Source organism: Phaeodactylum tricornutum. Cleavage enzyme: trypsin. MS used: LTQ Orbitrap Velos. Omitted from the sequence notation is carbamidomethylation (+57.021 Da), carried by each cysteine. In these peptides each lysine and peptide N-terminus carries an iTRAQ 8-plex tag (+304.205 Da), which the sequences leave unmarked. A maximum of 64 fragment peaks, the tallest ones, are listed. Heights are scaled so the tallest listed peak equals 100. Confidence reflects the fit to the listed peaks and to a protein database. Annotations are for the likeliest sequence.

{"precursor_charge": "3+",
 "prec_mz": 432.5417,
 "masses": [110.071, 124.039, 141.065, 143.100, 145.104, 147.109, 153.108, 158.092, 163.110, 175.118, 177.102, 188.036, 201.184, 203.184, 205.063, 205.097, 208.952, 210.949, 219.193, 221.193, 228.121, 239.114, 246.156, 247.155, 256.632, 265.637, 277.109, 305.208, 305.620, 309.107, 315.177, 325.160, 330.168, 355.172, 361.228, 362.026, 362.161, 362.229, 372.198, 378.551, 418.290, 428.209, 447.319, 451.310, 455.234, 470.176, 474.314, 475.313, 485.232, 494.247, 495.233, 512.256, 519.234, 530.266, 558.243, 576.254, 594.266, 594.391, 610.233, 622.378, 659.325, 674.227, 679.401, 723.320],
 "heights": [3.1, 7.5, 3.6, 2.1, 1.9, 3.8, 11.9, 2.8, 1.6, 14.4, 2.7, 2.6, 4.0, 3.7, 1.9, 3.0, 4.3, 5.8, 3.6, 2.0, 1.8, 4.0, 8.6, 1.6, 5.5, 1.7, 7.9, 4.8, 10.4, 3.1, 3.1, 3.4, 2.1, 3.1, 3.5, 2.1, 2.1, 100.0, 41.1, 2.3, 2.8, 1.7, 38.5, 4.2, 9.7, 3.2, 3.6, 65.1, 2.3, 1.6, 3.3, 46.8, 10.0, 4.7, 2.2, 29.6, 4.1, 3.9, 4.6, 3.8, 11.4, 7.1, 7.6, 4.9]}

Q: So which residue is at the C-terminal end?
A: It is arginine (R).

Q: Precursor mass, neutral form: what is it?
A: Multiplying (m/z − 1.00728) by 3 gives a neutral mass of 1294.603 Da.

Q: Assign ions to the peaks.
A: 175.118: y1 | 246.156: y2 | 470.176: y4 | 309.107: y5^2 | 674.227: y6 | 362.229: b1 | 475.313: b2 | 622.378: b3 | 679.401: b4 | 158.092: y1-NH3 | 315.177: y3-H3PO4 | 372.198: y4-H3PO4 | 519.234: y5-H3PO4 | 277.109: y5-CH4SO^2 | 576.254: y6-H3PO4 | 610.233: y6-CH4SO | 723.320: y7-H3PO4 | 362.161: y7-H3PO4^2 | 447.319: a2 | 594.391: a3 | 177.102: FG-CO internal | 205.063: GM[+15.9949] internal | 205.097: FG internal | 305.208: tag ion

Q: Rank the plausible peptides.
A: GLFGM[+15.9949]GS[+79.9663]AR [very strong]

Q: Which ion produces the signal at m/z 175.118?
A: The peak at m/z 175.118 is assigned to y1, which represents the last residue (R), charge 1+.

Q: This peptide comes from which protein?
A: Uncharacterized protein (PHATRDRAFT_48608, B7G7V2), residues 280 to 288.

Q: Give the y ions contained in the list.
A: y1, y2, y4, y5 and y6.